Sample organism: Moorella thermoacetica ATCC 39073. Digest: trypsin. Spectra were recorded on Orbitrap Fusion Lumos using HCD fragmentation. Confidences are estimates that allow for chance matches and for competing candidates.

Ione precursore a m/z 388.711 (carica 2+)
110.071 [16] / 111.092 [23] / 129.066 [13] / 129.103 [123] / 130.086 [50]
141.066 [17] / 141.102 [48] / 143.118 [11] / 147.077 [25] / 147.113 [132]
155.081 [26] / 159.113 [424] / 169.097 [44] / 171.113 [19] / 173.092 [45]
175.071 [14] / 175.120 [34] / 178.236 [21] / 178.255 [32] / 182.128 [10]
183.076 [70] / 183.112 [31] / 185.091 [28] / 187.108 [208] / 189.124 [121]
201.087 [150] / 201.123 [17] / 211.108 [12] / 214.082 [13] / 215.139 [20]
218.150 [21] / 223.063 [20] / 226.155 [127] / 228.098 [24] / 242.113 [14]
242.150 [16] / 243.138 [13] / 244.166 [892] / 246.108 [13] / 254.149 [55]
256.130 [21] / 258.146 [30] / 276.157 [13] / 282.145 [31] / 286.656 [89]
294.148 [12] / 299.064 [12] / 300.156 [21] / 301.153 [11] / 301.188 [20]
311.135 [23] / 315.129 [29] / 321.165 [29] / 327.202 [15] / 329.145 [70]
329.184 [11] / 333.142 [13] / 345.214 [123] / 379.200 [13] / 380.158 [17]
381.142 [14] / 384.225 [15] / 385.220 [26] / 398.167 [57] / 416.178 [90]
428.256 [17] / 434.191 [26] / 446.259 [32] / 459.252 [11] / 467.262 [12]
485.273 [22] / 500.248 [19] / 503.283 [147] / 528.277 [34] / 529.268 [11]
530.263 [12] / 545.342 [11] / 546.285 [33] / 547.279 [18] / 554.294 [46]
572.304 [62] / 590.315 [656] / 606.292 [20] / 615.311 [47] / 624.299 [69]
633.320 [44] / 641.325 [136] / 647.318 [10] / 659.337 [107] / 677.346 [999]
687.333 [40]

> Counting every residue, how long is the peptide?
Residue count: 8.

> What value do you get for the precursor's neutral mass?
775.407 Da; that is (m/z − 1.00728) times 2.

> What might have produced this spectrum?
{"VSSGTTPK": 0.99}

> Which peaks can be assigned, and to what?
147.11 is y1 | 244.17 is y2 | 345.21 is y3 | 446.26 is y4 | 503.28 is y5 | 590.32 is y6 | 677.35 is y7 | 187.11 is b2 | 129.10 is y1-H2O | 130.09 is y1-NH3 | 226.16 is y2-H2O | 327.20 is y3-H2O | 485.27 is y5-H2O | 243.14 is y5-H2O++ | 572.30 is y6-H2O | 286.66 is y6-H2O++ | 659.34 is y7-H2O | 169.10 is b2-H2O | 256.13 is b3-H2O | 159.11 is a2 | 147.08 is internal SS-CO | 175.07 is internal SS | 228.10 is internal SGT-H2O | 246.11 is internal SGT | 282.15 is internal TTP-H2O | 300.16 is internal TTP | 333.14 is internal SSGT

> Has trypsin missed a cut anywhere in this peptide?
No missed sites.

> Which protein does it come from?
Carbon starvation protein CstA (Moth_1963, Q2RH28), residues 313 to 320 (not unique: other genes encoding it, 1).

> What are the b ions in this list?
b2.

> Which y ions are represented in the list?
y1, y2, y3, y4, y5, y6 and y7.